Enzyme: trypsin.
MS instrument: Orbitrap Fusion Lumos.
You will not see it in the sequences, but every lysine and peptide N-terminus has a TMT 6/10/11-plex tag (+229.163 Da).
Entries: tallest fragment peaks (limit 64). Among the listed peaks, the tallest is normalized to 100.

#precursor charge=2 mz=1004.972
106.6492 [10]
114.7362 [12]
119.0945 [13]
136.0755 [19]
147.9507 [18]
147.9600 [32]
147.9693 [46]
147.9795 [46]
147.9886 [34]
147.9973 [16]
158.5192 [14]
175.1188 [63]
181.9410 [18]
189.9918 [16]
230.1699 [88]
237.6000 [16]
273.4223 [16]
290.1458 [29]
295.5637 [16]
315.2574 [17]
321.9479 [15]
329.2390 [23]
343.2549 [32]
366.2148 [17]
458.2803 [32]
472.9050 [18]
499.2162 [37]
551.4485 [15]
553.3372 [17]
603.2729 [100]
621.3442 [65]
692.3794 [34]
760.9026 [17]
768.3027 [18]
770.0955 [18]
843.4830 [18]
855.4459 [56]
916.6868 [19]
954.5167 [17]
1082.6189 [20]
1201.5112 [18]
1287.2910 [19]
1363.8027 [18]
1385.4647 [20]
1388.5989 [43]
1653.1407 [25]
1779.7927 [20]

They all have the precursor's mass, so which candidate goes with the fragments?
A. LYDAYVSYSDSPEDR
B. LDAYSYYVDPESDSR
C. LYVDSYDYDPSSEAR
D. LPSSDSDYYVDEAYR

Answer: A, LYDAYVSYSDSPEDR.

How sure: 99%
Peak annotations:
| m/z | ion |
|---|---|
| 136.0755 | Imm-Y |
| 175.1188 | y1 |
| 230.1699 | tag ion |
| 290.1458 | y2 |
| 315.2574 | a1 |
| 343.2549 | b1 |
| 499.2162 | y4-NH3 |
| 603.2729 | y5 |
| 621.3442 | b3 |
| 692.3794 | b4 |
| 855.4459 | b5 |
| 954.5167 | b6 |
| 1388.5989 | y12 |